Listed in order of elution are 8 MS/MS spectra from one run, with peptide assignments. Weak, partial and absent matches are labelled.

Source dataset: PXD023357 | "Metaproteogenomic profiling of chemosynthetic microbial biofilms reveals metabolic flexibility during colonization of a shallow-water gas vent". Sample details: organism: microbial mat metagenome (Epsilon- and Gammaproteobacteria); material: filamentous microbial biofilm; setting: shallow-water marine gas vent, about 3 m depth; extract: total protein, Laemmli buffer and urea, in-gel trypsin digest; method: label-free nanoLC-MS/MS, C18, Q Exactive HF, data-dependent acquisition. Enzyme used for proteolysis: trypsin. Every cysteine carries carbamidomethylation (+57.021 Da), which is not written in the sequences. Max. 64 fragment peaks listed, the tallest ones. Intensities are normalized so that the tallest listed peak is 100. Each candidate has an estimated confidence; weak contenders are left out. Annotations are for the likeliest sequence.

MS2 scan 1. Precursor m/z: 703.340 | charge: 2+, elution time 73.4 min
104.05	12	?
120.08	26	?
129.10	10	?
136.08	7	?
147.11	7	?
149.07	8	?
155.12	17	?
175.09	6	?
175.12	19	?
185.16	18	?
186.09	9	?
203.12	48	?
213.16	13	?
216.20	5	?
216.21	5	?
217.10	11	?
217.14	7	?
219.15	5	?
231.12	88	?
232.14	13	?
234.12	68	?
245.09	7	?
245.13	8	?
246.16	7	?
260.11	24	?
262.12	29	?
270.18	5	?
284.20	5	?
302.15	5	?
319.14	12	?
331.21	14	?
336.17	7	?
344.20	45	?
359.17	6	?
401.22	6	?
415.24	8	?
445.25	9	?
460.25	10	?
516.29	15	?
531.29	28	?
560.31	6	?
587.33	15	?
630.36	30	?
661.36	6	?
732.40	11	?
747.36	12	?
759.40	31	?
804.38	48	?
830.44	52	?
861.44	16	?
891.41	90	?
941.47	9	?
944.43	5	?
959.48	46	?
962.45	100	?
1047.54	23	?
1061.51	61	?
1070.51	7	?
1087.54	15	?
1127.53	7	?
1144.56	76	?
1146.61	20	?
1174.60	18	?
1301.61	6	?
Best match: unidentified

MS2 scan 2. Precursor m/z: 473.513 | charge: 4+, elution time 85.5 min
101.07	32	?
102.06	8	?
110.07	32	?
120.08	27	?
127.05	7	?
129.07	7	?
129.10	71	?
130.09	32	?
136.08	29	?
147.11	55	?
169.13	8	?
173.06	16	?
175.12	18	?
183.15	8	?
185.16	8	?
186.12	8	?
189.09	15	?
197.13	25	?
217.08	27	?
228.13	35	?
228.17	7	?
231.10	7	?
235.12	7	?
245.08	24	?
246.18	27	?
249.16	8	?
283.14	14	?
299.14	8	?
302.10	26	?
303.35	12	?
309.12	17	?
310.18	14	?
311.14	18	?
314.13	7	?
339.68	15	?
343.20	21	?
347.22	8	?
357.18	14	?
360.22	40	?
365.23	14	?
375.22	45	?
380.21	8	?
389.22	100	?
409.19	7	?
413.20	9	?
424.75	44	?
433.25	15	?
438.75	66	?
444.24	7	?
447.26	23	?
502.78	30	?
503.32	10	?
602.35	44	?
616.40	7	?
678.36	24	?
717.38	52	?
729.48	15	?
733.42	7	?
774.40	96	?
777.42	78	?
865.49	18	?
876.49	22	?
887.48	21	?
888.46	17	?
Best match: unassigned

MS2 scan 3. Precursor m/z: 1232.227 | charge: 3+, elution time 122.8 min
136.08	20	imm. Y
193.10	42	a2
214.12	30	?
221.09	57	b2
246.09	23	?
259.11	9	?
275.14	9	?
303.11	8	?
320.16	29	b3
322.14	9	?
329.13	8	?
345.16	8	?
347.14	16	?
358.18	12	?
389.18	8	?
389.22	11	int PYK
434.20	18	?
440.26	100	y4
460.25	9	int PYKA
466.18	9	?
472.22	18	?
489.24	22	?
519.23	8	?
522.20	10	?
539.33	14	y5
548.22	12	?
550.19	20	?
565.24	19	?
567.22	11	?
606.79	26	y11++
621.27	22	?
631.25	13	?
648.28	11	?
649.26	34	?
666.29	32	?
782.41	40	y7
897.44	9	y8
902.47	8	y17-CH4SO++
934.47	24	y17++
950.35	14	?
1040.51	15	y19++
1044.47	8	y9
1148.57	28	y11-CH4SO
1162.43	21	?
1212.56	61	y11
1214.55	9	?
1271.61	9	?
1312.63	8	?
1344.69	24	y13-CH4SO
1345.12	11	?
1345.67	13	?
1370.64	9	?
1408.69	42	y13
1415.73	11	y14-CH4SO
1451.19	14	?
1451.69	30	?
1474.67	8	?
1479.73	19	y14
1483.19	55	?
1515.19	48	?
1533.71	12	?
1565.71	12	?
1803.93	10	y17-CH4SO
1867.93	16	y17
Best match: GYVE[Methyl]MTPED[Methyl]MAFSEPDPYKAPVPAM[Oxidation]DNEVPPAR
Estimated confidence: very low
Could also be: GYVEMTPE[Methyl]D[Methyl]MAFSEPDPYKAPVPAM[Oxidation]DNEVPPAR [very low]; GYVEMTPED[Methyl]MAFSE[Methyl]PDPYKAPVPAM[Oxidation]DNEVPPAR [very low]
The site of the modification is ambiguous.

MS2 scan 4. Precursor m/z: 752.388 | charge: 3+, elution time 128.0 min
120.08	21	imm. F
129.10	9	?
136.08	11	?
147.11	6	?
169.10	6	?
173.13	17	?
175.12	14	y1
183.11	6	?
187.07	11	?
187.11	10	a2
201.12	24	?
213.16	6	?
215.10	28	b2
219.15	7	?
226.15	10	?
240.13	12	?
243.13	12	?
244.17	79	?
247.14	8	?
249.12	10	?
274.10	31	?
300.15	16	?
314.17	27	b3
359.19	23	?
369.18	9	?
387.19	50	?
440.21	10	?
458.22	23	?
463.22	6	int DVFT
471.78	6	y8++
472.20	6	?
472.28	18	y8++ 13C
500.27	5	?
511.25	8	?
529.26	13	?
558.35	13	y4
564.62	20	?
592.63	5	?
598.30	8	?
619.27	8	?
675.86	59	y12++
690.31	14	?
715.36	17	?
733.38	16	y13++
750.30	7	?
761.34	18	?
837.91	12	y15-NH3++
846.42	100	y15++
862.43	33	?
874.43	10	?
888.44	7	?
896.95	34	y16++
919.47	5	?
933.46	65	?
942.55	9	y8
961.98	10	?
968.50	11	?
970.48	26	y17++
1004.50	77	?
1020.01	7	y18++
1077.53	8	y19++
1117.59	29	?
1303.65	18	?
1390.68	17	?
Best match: VDVFTPEDHVGDVIGDLNRR as its M+2 isotope
Estimated confidence: high

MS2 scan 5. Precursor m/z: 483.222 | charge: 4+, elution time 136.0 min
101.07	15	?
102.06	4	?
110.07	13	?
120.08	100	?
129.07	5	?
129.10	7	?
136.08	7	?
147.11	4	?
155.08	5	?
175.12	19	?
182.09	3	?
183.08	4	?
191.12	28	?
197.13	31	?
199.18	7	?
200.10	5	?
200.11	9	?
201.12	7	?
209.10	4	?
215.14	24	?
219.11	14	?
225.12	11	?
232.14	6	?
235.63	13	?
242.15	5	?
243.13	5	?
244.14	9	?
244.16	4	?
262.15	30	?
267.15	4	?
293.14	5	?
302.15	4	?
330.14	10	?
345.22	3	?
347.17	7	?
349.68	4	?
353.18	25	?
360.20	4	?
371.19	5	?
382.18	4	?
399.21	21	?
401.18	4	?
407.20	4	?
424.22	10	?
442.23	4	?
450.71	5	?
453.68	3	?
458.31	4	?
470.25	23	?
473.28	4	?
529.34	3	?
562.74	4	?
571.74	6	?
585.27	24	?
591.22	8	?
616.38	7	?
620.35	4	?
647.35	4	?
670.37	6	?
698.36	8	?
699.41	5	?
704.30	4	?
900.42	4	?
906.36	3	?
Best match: unassigned

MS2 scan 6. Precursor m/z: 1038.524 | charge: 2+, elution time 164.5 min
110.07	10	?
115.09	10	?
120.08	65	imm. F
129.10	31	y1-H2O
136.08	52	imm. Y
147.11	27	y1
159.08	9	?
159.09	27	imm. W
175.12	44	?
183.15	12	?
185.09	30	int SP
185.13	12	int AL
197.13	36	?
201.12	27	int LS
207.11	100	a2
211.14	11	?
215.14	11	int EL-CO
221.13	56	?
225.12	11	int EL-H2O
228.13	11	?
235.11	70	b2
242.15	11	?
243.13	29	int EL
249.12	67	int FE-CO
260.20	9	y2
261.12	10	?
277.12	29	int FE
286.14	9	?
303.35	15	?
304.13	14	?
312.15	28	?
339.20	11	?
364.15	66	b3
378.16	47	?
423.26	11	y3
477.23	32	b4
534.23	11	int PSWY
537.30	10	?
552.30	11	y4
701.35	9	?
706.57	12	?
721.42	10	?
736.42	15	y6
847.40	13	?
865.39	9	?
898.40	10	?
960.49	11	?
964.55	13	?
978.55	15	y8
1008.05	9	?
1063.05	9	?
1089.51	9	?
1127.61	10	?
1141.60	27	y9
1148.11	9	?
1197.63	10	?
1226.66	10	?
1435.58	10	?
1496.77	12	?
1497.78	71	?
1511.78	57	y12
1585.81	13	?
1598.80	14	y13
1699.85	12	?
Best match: SFELSPSWYIEALEYIK as its M+1 isotope
Estimated confidence: very high

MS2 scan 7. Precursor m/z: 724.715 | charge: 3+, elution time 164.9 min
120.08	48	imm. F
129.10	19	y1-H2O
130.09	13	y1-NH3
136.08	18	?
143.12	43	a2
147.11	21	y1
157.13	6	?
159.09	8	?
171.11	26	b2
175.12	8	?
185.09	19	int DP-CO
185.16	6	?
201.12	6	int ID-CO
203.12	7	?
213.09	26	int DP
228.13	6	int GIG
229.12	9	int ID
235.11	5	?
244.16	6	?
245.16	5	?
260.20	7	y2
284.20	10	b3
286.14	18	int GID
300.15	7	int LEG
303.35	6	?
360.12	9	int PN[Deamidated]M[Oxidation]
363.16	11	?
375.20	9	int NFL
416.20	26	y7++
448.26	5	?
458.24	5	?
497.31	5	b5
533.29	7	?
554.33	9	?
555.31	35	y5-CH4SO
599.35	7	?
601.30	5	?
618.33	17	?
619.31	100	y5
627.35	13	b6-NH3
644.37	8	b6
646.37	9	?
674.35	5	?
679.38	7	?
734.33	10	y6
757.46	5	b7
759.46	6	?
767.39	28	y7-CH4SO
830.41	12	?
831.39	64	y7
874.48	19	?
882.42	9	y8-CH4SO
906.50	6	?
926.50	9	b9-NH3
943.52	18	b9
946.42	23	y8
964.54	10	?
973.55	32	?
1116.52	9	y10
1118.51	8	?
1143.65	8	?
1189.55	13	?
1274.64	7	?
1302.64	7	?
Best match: IGLVNFLEGIGIDPDPN[Deamidated]M[Oxidation]IK
Estimated confidence: high
Could also be: IGLVNFLEGIGIDPDP[Oxidation]N[Deamidated]MIK [very low]
The site of the modification is ambiguous.

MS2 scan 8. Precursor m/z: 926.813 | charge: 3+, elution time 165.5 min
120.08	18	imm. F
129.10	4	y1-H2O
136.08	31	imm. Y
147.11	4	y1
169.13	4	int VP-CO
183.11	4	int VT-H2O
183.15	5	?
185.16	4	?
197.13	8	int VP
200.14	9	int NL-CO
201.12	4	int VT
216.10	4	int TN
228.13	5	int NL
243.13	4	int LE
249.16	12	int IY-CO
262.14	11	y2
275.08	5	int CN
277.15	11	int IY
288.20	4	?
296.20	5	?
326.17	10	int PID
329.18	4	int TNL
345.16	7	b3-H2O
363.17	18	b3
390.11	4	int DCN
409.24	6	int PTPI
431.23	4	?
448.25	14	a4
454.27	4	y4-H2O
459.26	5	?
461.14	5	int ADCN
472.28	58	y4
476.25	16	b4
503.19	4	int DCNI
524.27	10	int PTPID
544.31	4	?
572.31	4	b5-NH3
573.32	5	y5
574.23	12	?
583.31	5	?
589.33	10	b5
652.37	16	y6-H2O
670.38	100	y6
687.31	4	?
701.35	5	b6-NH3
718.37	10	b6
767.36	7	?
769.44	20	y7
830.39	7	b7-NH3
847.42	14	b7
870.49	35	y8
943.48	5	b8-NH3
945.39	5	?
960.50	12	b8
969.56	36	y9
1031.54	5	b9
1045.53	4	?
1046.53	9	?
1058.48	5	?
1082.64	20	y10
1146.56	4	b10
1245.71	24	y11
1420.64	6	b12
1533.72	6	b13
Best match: FTNLLEEIADCNIYIVTVPTPIDK
Estimated confidence: very high